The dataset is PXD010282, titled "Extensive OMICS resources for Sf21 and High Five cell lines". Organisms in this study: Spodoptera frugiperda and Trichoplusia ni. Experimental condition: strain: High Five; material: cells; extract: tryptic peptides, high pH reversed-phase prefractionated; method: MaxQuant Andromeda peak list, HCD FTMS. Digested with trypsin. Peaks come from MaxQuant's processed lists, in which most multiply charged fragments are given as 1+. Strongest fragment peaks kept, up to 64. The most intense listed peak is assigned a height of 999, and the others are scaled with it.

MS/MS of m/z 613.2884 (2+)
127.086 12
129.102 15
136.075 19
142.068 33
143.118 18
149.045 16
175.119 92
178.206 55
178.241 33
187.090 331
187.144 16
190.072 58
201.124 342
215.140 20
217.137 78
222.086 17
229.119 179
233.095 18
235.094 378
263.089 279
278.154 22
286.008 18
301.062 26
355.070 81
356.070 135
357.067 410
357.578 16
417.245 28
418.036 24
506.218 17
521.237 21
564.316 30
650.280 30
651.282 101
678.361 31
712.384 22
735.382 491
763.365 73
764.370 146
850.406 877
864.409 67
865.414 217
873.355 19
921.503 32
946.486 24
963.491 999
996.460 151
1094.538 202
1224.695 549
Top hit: MMIDGNFIER, probability 99%
Modifications: none | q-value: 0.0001 | Measured neutral mass: 1224.562 Da
Peak annotations: y_1 at 175.12 | y_3 at 417.25 | y_4 at 564.32 | y_5 at 678.36 | y_6 at 735.38 | y_7 at 850.41 | y_8 at 963.49 | y_9 at 1094.54 | b_2 at 263.09 | a_2 at 235.09 | int ID-CO at 201.12 | int ID at 229.12